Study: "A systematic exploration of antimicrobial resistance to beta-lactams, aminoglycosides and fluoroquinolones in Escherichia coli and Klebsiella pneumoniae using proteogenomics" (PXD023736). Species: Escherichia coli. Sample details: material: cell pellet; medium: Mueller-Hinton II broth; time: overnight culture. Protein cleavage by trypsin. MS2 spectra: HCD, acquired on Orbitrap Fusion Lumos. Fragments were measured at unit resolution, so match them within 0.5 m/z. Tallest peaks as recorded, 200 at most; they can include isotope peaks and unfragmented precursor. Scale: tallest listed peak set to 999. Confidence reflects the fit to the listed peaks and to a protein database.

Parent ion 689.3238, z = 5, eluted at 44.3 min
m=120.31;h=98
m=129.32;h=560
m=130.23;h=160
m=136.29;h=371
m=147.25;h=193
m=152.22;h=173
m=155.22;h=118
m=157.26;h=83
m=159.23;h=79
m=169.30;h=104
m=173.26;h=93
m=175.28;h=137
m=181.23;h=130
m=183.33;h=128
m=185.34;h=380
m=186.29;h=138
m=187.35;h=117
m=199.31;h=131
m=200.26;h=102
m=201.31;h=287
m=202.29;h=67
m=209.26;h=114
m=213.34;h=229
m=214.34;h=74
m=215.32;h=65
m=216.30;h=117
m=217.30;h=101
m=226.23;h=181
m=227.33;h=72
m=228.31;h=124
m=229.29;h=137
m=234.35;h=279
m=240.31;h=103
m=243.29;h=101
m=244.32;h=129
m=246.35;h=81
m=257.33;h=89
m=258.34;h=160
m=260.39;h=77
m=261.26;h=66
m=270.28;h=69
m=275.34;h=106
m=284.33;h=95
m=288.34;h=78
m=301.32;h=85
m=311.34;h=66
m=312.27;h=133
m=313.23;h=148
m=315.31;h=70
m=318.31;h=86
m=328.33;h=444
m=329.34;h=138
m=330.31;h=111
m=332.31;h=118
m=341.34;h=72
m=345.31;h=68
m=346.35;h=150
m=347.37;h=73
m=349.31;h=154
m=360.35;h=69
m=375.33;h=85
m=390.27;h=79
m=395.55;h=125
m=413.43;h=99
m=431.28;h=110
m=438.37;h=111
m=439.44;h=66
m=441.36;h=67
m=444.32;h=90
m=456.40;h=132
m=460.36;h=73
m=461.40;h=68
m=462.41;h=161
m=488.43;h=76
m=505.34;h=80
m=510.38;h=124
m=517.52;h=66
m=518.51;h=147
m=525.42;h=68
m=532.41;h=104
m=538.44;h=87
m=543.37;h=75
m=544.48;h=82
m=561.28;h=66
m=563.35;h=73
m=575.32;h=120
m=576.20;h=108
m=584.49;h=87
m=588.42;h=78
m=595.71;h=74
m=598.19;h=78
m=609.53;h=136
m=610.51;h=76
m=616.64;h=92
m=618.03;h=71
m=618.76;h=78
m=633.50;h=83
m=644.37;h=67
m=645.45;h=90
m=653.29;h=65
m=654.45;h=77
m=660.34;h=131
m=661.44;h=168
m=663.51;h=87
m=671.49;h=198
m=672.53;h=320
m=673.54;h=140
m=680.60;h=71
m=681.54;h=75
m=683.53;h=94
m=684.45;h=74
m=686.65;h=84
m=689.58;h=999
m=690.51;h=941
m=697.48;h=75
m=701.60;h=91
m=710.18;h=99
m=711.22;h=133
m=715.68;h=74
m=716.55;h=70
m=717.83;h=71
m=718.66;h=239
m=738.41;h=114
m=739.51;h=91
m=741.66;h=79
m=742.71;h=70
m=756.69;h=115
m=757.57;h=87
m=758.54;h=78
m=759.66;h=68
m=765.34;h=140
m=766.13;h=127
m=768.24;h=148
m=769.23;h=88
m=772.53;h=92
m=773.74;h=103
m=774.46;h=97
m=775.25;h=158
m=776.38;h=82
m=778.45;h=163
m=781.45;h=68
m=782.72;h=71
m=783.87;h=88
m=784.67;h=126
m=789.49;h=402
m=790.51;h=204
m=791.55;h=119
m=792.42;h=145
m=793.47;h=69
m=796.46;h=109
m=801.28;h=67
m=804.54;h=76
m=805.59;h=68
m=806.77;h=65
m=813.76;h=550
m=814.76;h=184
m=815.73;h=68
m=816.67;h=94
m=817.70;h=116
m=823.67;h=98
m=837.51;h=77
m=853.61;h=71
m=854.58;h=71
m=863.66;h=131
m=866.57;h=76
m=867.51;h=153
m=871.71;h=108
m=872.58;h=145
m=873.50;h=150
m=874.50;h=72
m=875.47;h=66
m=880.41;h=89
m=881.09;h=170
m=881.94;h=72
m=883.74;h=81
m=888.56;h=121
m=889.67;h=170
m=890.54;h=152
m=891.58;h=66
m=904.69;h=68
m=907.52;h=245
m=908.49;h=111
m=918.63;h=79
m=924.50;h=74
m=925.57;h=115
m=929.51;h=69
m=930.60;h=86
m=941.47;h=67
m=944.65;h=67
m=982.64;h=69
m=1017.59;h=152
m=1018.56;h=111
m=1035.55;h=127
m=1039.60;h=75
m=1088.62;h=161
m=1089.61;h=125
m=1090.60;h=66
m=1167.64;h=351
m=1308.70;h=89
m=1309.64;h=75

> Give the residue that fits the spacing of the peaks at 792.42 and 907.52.
The difference is 115.10, which corresponds to aspartate (D), residue mass 115.03.

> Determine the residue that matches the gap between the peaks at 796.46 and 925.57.
The separation is 129.11, consistent with glutamate (E) at residue mass 129.04.

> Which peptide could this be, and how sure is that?
ENSQEAHEAIRPSDVNVMAESLKDMEADAQK, 99%

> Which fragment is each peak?
328.33: y3-H2O; 1167.64: y21²⁺; 907.52: y8; 718.66: y13²⁺; 147.25: y1; 226.23: b2-H2O; 889.67: b16²⁺; 661.44: y6; 346.35: y3; 792.42: y7; 244.32: b2; 1035.55: y9; 925.57: b8; 908.49: y8+i; 796.46: b7; 275.34: y2; 532.41: y5; 588.42: b5; 793.47: y7+i